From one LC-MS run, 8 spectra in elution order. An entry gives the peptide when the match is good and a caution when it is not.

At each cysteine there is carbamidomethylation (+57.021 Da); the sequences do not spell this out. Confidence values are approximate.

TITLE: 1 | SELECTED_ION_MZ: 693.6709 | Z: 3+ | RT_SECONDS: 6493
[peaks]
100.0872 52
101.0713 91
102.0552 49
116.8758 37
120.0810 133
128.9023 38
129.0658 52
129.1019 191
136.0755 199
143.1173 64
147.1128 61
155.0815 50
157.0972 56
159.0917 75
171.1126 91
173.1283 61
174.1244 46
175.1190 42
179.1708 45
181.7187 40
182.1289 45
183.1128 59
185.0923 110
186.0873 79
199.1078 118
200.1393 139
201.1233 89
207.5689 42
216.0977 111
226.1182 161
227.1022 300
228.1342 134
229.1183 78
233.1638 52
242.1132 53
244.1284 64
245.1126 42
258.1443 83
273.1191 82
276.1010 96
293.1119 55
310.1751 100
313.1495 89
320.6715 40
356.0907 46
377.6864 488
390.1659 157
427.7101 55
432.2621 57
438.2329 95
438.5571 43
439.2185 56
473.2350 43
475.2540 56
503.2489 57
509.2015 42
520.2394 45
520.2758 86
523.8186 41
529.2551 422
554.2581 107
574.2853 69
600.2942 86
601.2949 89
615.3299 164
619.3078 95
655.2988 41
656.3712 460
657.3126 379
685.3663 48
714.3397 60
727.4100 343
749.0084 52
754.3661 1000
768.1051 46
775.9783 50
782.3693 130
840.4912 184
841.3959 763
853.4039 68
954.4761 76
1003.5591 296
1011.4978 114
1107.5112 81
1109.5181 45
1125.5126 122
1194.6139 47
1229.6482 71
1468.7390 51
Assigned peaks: 276.1010 [y2 +PC], 529.2551 [y4 +PR], 600.2942 [y5 +A], 657.3126 [y6 +G], 754.3661 [y7 +P], 377.6864 [y7++], 841.3959 [y8 +S], 954.4761 [y9 +I], 1011.4978 [y10 +G], 228.1342 [b2 +QV], 619.3078 [b5 +VEY], 782.3693 [b6 +Y], 853.4039 [b7 +A], 1125.5126 [b10 +SQG], 310.1751 [b3-NH3], 438.2329 [b4-H2O], 439.2185 [b4-NH3], 601.2949 [b5-H2O], 1107.5112 [b10-H2O], 101.0713 [a1], 200.1393 [a2], 129.0658 [int. GA], 143.1173 [int. GI-CO], 155.0815 [int. PG], 157.0972 [int. SP-CO], 171.1126 [int. GI], 173.1283 [int. IS-CO], 183.1128 [int. IS-H2O], 185.0923 [int. SP], 186.0873 [int. QG], 201.1233 [int. IS], 216.0977 [int. SQ], 226.1182 [int. PGA], 229.1183 [int. VE], 242.1132 [int. SPG], 258.1443 [int. GIS], 273.1191 [int. SQG], 293.1119 [int. EY], 313.1495 [int. SPGA], 102.0552 [imm. E], 136.0755 [imm. Y]
Proposed sequence: QVVEYYASQGISPGAPRPC, very high
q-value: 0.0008; Protein's organism: Homo sapiens

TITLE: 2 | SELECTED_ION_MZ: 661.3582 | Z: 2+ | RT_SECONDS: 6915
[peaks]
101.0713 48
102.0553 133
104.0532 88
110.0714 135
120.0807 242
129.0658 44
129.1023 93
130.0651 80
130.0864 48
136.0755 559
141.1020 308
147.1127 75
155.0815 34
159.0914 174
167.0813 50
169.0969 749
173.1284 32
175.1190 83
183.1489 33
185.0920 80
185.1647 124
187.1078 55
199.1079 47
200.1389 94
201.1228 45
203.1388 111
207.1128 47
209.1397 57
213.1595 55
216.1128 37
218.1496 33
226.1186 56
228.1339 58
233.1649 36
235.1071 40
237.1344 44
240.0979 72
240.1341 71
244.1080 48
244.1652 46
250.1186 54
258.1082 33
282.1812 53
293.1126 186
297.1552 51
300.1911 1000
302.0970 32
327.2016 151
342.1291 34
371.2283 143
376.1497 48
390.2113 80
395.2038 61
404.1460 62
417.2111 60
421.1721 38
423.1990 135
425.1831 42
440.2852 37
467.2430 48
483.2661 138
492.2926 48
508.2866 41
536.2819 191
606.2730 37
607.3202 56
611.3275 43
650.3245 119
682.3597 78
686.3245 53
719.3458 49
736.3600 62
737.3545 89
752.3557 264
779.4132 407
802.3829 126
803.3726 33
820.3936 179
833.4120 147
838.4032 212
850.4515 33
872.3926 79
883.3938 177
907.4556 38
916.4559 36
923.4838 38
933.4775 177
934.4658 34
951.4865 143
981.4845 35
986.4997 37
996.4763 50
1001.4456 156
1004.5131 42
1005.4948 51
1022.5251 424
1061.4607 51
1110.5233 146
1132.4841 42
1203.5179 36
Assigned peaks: 203.1388 [y2 +AL], 300.1911 [y3 +P], 371.2283 [y4 +A], 423.1990 [b4], 536.2819 [b5 +I], 650.3245 [b6 +N], 737.3545 [b7 +S], 838.4032 [b8 +T], 951.4865 [b9 +I], 1022.5251 [b10 +A], 282.1812 [y3-H2O], 719.3458 [b7-H2O], 820.3936 [b8-H2O], 933.4775 [b9-H2O], 934.4658 [b9-NH3], 467.2430 [b9-H2O++], 1004.5131 [b10-H2O], 1005.4948 [b10-NH3], 395.2038 [a4], 508.2866 [a5], 240.1341 [int. APA], 110.0714 [imm. H]
Proposed sequence: AVDHINSTIAPAL, very high
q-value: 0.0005; Protein's organism: Homo sapiens

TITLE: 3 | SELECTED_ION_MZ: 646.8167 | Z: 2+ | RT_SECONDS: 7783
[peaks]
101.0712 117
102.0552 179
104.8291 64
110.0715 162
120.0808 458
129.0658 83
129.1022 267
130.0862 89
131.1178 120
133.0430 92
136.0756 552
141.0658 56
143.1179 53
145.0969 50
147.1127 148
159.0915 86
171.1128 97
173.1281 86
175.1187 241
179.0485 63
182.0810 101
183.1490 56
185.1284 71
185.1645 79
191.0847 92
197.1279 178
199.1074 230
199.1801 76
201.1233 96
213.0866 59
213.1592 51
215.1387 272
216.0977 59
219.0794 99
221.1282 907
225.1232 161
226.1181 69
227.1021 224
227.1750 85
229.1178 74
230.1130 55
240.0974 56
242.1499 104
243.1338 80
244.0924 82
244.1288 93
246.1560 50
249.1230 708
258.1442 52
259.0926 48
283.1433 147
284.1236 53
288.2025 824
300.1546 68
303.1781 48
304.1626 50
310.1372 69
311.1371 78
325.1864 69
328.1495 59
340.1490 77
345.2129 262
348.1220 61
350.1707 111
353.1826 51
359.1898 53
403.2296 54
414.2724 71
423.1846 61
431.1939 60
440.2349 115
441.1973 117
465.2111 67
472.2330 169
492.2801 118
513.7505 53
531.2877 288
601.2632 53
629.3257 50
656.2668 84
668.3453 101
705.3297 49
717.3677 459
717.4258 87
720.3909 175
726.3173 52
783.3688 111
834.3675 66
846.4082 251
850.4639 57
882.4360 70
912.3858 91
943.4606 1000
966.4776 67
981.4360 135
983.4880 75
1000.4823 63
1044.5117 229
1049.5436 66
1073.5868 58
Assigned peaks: 175.1187 [y1 +R], 288.2025 [y2 +L], 403.2296 [y3 +D], 531.2877 [y5 +GA], 717.3677 [y6 +W], 359.1898 [y6++], 846.4082 [y7 +E], 943.4606 [y8 +P], 472.2330 [y8++], 1044.5117 [y9 +T], 249.1230 [b2 +TF], 350.1707 [b3 +T], 513.7505 [y9-H2O++], 221.1282 [a2], 101.0712 [int. GA-CO], 129.0658 [int. GA], 171.1128 [int. TP-CO], 199.1074 [int. TP], 201.1233 [int. DL-CO], 227.1021 [int. PE], 229.1178 [int. DL], 244.0924 [int. GAD], 300.1546 [int. ADL], 310.1372 [int. TPE-H2O], 328.1495 [int. TPE], 656.2668 [int. PEWGAD], 102.0552 [imm. E], 120.0808 [imm. F], 159.0915 [imm. W]
Proposed sequence: TFTPEWGADLR, very high
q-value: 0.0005; Protein's organism: Homo sapiens

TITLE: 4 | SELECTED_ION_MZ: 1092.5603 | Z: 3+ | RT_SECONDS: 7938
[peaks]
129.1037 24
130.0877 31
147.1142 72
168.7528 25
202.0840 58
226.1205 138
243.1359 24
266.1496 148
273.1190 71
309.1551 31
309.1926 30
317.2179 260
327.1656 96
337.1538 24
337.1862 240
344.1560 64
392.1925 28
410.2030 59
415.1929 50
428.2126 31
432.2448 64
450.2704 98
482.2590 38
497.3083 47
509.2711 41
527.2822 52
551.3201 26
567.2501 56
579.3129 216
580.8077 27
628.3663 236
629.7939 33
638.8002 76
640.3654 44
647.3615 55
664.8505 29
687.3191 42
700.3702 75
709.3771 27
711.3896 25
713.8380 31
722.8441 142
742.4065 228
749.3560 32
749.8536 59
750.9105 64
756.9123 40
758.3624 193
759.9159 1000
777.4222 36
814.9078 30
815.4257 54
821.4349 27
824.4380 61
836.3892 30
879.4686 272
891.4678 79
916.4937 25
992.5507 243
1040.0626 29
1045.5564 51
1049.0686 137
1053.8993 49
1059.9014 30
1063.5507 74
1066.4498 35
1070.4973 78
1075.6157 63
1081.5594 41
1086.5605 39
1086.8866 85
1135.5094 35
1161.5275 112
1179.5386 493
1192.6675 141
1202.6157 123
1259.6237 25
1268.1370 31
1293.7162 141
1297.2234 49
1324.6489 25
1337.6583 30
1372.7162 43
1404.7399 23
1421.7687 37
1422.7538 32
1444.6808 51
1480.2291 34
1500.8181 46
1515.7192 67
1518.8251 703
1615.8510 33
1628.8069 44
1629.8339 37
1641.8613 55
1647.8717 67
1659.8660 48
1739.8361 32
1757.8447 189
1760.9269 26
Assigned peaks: 147.1142 [y1 +K], 317.2179 [y3 +GI], 432.2448 [y4 +D], 628.3663 [y6 +PV], 742.4065 [y7 +N], 879.4686 [y8 +H], 992.5507 [y9 +I], 1192.6675 [y11 +TV], 1293.7162 [y12 +T], 647.3615 [y12++], 1421.7687 [y13 +Q], 711.3896 [y13++], 1518.8251 [y14 +P], 759.9159 [y14++], 1647.8717 [y15 +E], 824.4380 [y15++], 916.4937 [y17++ +AL], 1049.0686 [y20++ +PPA], 1297.2234 [y25++], 202.0840 [b2 +NS], 273.1190 [b3 +A], 344.1560 [b4 +A], 415.1929 [b5 +A], 1066.4498 [b11], 1179.5386 [b12 +L], 638.8002 [b13++ +P], 687.3191 [b14++ +P], 1444.6808 [b15 +A], 722.8441 [b15++], 1515.7192 [b16 +A], 758.3624 [b16++], 1628.8069 [b17 +L], 814.9078 [b17++], 1757.8447 [b18 +E], 1324.6489 [b26++], 1480.2291 [b29++ +PVD], 129.1037 [y1-H2O], 130.0877 [y1-NH3], 1404.7399 [y13-NH3], 1500.8181 [y14-H2O], 750.9105 [y14-H2O++], 815.4257 [y15-H2O++], 1040.0626 [y20-H2O++], 1081.5594 [b12-H3PO4], 1161.5275 [b12-H2O], 629.7939 [b13-H2O++], 713.8380 [b15-H2O++], 709.3771 [b16-H3PO4++], 749.3560 [b16-H2O++], 749.8536 [b16-NH3++], 1659.8660 [b18-H3PO4], 1739.8361 [b18-H2O], 1059.9014 [precursor-H3PO4+++], 1086.5605 [precursor-H2O+++], 1086.8866 [precursor-NH3+++], 226.1205 [int. PQ], 243.1359 [int. LE], 266.1496 [int. PPA], 309.1551 [int. PQT-H2O], 327.1656 [int. PQT], 337.1862 [int. PPAA], 428.2126 [int. PQTT], 450.2704 [int. PPAAL], 482.2590 [int. PAALE], 497.3083 [int. PKGTL], 527.2822 [int. PQTTV], 579.3129 [int. PPAALE], 640.3654 [int. PQTTVI]
Proposed sequence: NSAAATS(+79.97)PKGTLPPAALEPQTTVIHNPVDGIK, moderate or NSAAAT(+79.97)SPKGTLPPAALEPQTTVIHNPVDGIK, very low
Protein's organism: Homo sapiens

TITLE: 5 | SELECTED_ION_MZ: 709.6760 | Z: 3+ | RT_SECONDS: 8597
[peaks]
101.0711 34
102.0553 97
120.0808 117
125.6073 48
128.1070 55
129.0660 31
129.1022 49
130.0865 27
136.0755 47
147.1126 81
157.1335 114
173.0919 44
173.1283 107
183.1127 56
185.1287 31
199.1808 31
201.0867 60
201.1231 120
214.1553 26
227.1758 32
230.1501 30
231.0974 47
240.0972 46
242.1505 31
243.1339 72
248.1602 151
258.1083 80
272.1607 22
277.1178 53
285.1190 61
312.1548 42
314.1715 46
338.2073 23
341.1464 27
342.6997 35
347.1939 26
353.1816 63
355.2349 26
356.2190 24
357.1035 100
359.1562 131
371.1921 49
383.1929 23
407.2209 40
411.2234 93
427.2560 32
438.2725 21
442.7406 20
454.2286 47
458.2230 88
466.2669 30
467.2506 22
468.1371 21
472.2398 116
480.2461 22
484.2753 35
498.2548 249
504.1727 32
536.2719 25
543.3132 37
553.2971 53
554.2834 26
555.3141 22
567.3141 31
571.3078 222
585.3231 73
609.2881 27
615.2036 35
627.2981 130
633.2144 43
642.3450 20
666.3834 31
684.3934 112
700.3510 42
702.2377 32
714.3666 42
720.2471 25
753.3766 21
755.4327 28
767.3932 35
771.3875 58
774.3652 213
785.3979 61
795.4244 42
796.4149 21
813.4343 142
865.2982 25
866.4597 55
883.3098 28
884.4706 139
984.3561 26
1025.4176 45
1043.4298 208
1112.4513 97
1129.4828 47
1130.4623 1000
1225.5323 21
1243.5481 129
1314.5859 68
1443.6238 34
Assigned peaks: 147.1126 [y1 +K], 248.1602 [y2 +T], 411.2234 [y3 +Y], 498.2548 [y4 +S], 627.2981 [y5 +E], 774.3652 [y6 +F], 1043.4298 [y9 +N(-17.03)GD], 1130.4623 [y10 +S], 1243.5481 [y11 +I], 1314.5859 [y12 +A], 1443.6238 [y13 +E], 201.1231 [b2 +VT], 458.2230 [b4 +EQ], 571.3078 [b5 +L], 684.3934 [b6 +I], 813.4343 [b7 +E], 884.4706 [b8 +A], 129.1022 [y1-H2O], 130.0865 [y1-NH3], 230.1501 [y2-H2O], 480.2461 [y4-H2O], 609.2881 [y5-H2O], 1025.4176 [y9-H2O], 1112.4513 [y10-H2O], 1225.5323 [y11-H2O], 183.1127 [b2-H2O], 312.1548 [b3-H2O], 553.2971 [b5-H2O], 554.2834 [b5-NH3], 666.3834 [b6-H2O], 795.4244 [b7-H2O], 796.4149 [b7-NH3], 866.4597 [b8-H2O], 173.1283 [a2], 543.3132 [a5], 157.1335 [int. AI-CO], 173.0919 [int. EA-CO], 185.1287 [int. AI], 199.1808 [int. LI-CO], 201.0867 [int. EA], 214.1553 [int. QL-CO], 227.1758 [int. LI], 231.0974 [int. TE], 240.0972 [int. EQ-H2O], 242.1505 [int. QL], 243.1339 [int. IE], 258.1083 [int. EQ], 272.1607 [int. AIS], 277.1178 [int. FE], 314.1715 [int. IEA], 338.2073 [int. LIE-H2O], 341.1464 [int. TEQ-H2O], 353.1816 [int. EQL-H2O], 355.2349 [int. QLI], 356.2190 [int. LIE], 357.1035 [int. SN(-17.03)GD], 359.1562 [int. TEQ], 371.1921 [int. EQL], 427.2560 [int. LIEA], 472.2398 [int. TEQL], 484.2753 [int. EQLI], 101.0711 [imm. Q], 102.0553 [imm. E], 120.0808 [imm. F], 136.0755 [imm. Y]
Proposed sequence: VTEQLIEAISN(-17.03)GDFESYTK, moderate

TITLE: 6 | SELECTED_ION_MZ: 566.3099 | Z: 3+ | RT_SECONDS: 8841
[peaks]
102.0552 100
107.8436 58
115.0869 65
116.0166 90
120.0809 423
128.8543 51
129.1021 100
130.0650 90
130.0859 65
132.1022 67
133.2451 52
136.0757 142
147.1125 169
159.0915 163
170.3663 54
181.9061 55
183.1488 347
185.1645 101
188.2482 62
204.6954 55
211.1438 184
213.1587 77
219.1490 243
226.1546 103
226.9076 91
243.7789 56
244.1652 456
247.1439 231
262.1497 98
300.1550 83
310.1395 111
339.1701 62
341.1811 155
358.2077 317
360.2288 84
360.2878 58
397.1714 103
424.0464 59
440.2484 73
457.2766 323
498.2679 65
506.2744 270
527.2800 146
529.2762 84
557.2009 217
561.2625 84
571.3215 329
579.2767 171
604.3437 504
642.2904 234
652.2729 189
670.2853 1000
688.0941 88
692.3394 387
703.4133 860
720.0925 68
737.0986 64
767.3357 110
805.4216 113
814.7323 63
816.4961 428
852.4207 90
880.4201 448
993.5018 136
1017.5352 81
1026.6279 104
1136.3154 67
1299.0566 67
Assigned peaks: 147.1125 [y1 +K], 244.1652 [y2 +P], 358.2077 [y3 +N], 457.2766 [y4 +V], 604.3437 [y5 +F], 703.4133 [y6 +V], 816.4961 [y7 +L], 1026.6279 [y9 +PL], 211.1438 [b2 +LP], 670.2853 [b6], 767.3357 [b7 +P], 880.4201 [b8 +L], 993.5018 [b9 +L], 129.1021 [y1-H2O], 130.0859 [y1-NH3], 226.1546 [y2-H2O], 341.1811 [y3-NH3], 440.2484 [y4-NH3], 652.2729 [b6-H2O], 183.1488 [a2], 642.2904 [a6], 852.4207 [a8], 185.1645 [int. LV-CO], 213.1587 [int. LV], 219.1490 [int. VF-CO], 247.1439 [int. VF], 310.1395 [int. PPD], 360.2288 [int. LVF], 397.1714 [int. PPDS], 557.2009 [int. PPDSC], 120.0809 [imm. F]
Proposed sequence: LPPDSCPLLVFVNPK with an M+1 precursor, very high
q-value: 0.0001; Protein's organism: Homo sapiens

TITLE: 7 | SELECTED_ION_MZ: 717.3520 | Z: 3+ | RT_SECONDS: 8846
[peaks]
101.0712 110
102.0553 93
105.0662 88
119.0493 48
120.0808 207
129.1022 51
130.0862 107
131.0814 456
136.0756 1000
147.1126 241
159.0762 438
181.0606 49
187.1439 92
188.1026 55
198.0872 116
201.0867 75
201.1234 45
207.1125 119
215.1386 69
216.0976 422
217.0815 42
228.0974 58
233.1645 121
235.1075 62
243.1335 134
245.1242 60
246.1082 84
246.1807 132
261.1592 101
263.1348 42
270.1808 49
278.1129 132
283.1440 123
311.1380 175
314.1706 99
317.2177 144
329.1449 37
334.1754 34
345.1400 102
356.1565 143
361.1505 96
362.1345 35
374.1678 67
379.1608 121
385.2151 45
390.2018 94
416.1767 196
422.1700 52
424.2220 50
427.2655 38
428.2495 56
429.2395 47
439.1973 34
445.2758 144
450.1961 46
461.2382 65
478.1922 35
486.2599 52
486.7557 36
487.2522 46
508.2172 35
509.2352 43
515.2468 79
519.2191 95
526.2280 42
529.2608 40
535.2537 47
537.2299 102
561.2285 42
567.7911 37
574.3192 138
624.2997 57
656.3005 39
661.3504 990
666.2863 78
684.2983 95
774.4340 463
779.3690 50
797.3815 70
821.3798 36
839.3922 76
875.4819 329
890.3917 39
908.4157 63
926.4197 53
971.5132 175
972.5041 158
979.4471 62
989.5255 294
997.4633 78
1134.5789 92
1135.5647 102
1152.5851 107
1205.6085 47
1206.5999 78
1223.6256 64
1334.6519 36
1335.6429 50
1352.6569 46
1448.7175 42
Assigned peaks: 147.1126 [y1 +K], 246.1807 [y2 +V], 317.2177 [y3 +A], 445.2758 [y4 +Q], 574.3192 [y5 +E], 661.3504 [y6 +S], 774.4340 [y7 +I], 875.4819 [y8 +T], 989.5255 [y9 +N], 1152.5851 [y10 +Y], 1223.6256 [y11 +A], 1352.6569 [y12 +E], 159.0762 [b2 +SA], 246.1082 [b3 +S], 374.1678 [b4 +Q], 537.2299 [b5 +Y], 684.2983 [b6 +F], 797.3815 [b7 +L], 926.4197 [b8 +E], 997.4633 [b9 +A], 129.1022 [y1-H2O], 130.0862 [y1-NH3], 427.2655 [y4-H2O], 428.2495 [y4-NH3], 429.2395 [y8-H2O++], 971.5132 [y9-H2O], 972.5041 [y9-NH3], 486.2599 [y9-H2O++], 486.7557 [y9-NH3++], 1134.5789 [y10-H2O], 1135.5647 [y10-NH3], 567.7911 [y10-H2O++], 1205.6085 [y11-H2O], 1206.5999 [y11-NH3], 1334.6519 [y12-H2O], 1335.6429 [y12-NH3], 1448.7175 [y13-NH3], 228.0974 [b3-H2O], 356.1565 [b4-H2O], 519.2191 [b5-H2O], 666.2863 [b6-H2O], 779.3690 [b7-H2O], 908.4157 [b8-H2O], 979.4471 [b9-H2O], 131.0814 [a2], 509.2352 [a5], 656.3005 [a6], 187.1439 [int. TI-CO], 188.1026 [int. SQ-CO], 198.0872 [int. SQ-H2O], 201.0867 [int. EA], 201.1234 [int. IS], 207.1125 [int. AY-CO], 215.1386 [int. TI], 216.0976 [int. SQ], 217.0815 [int. SE], 233.1645 [int. FL-CO], 235.1075 [int. AY], 243.1335 [int. LE], 261.1592 [int. FL], 278.1129 [int. YN], 283.1440 [int. YF-CO], 311.1380 [int. YF], 314.1706 [int. LEA], 329.1449 [int. EQA], 345.1400 [int. SEQ], 361.1505 [int. SQY-H2O], 379.1608 [int. SQY], 390.2018 [int. FLE], 416.1767 [int. SEQA], 424.2220 [int. YFL], 439.1973 [int. QYF], 450.1961 [int. ASQY], 461.2382 [int. FLEA], 478.1922 [int. EAYN], 526.2280 [int. SQYF], 101.0712 [imm. Q], 102.0553 [imm. E], 120.0808 [imm. F], 136.0756 [imm. Y]
Proposed sequence: SASQYFLEAYNTISEQAVK with an M+1 precursor, very high
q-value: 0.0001; Protein's organism: Homo sapiens

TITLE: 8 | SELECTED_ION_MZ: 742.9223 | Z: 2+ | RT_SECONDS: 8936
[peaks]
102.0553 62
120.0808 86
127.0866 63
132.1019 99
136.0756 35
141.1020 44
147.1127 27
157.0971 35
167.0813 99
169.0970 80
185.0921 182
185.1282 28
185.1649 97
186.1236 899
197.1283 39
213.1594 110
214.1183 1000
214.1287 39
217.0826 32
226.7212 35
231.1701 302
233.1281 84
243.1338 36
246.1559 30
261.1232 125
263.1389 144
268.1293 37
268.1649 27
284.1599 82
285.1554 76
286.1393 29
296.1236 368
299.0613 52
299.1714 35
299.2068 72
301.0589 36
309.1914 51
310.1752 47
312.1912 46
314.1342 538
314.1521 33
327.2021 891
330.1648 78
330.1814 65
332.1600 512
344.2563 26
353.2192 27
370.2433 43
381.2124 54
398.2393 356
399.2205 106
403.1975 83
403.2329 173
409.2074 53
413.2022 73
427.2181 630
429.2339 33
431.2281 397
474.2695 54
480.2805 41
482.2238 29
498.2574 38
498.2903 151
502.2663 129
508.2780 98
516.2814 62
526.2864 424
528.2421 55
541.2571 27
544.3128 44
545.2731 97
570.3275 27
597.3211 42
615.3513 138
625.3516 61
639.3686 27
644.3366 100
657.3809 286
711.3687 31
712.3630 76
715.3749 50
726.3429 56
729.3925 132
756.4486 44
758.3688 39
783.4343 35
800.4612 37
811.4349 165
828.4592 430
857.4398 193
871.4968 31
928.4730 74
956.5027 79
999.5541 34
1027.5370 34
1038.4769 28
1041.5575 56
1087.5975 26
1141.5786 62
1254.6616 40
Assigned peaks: 132.1019 [y1 +L], 231.1701 [y2 +V], 344.2563 [y3 +L], 657.3809 [y6 +PSE], 756.4486 [y7 +V], 1087.5975 [y10 +PYA], 214.1183 [b2 +NV], 327.2021 [b3 +L], 398.2393 [b4 +A], 729.3925 [b7 +PYA], 828.4592 [b8 +V], 1141.5786 [b11 +PSE], 1254.6616 [b12 +L], 213.1594 [y2-H2O], 639.3686 [y6-H2O], 309.1914 [b3-H2O], 310.1752 [b3-NH3], 381.2124 [b4-NH3], 712.3630 [b7-NH3], 811.4349 [b8-NH3], 186.1236 [a2], 299.2068 [a3], 370.2433 [a4], 800.4612 [a8], 141.1020 [int. AP-CO], 157.0971 [int. PS-CO], 167.0813 [int. PS-H2O], 169.0970 [int. AP], 185.0921 [int. PS], 185.1282 [int. LA], 197.1283 [int. VP], 217.0826 [int. SE], 233.1281 [int. PY-CO], 243.1338 [int. EL], 261.1232 [int. PY], 268.1649 [int. AVP], 284.1599 [int. VPS], 296.1236 [int. PSE-H2O], 314.1342 [int. PSE], 330.1648 [int. SEL], 332.1600 [int. APY], 403.1975 [int. APYA], 413.2022 [int. VPSE], 427.2181 [int. PSEL], 429.2339 [int. SELV], 431.2281 [int. PYAV], 526.2864 [int. PSELV], 102.0553 [imm. E], 136.0756 [imm. Y]
Proposed sequence: NVLAPYAVPSELVL, very high
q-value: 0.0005; Protein's organism: Homo sapiens

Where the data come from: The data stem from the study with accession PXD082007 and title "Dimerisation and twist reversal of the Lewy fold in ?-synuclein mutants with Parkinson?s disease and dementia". The biological source of the sample is Homo sapiens. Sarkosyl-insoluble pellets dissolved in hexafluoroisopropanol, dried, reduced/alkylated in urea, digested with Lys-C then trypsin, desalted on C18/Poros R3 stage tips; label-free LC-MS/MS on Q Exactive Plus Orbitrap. Conditions of this sample: material: brain; extract: sarkosyl-insoluble fraction; clinical group: Parkinson's disease; method: label-free LC-MS/MS, Q Exactive Plus. Proteolysis was carried out with trypsin. Which fragmentation method? HCD.